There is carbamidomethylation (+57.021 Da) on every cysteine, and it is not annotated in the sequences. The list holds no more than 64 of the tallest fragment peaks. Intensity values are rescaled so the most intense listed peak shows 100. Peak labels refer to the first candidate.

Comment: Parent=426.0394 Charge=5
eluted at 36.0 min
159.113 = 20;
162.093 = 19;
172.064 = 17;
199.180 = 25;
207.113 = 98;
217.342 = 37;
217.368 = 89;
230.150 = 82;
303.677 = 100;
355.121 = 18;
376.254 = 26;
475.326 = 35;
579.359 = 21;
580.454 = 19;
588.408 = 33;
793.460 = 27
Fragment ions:
475.326  y4
588.408  y5
376.254  y3
159.113  y4(3+)
Sequences that fit:
1) VSFTKPYMKNDQVLVTKK (possible)
Precursor neutral mass: 2125.161 Da

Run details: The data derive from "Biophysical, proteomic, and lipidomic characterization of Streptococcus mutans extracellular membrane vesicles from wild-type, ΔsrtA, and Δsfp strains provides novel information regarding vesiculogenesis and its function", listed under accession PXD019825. This sample is of Streptococcus mutans serotype C origin. Sample details: material: cytoplasmic membrane; medium: Terleckyj defined medium; genotype: wild type. The digestion used trypsin. The instrument used was Q Exactive HF.